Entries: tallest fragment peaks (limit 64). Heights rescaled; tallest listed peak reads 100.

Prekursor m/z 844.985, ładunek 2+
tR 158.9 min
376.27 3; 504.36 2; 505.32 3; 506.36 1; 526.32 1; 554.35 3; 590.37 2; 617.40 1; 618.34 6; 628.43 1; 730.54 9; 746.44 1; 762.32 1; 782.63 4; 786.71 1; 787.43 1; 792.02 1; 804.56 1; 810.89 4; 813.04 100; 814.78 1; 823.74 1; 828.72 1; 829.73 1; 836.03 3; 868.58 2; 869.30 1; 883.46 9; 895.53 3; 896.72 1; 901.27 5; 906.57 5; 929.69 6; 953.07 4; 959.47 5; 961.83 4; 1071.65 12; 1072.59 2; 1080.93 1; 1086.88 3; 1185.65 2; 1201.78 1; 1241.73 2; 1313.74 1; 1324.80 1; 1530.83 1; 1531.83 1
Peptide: [TMT6plex]-AM[Oxidation]GLPEDLIQK[TMT6plex]
Probability: 0.99
Elemental formula: C69[13C]8H131N15[15N]2O22S
Calculated mass: 1687.9584 Da
Intensity explained: 23%
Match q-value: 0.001
From protein: Fatty acid-binding protein, liver (Fabp1, P02692)
Protein positions: 21-31
Taxon: Rattus norvegicus
Observed mass: 1687.955 Da
Peak assignments:
y7 1071.65
y4 730.54
b4 618.34
b7 959.47
b3 505.32
p-H2O²⁺ 836.03
y1 376.27
y2 504.36
b8 1072.59
b9 1185.65
b10 1313.74
y3 617.40
b3 isotope 506.36

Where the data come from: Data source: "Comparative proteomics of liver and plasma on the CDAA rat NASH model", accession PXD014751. The sample derives from Rattus norvegicus. The sample: strain: Han Wistar (RjHan:WI); time: 12 weeks on diet; diet: CDAA and CSAA animals mixed in one TMT plex. Proteins were cut into peptides with trypsin. Which instrument and fragmentation? Orbitrap Fusion Lumos and CID. Fragment masses are of low resolution, good to about 0.5 m/z.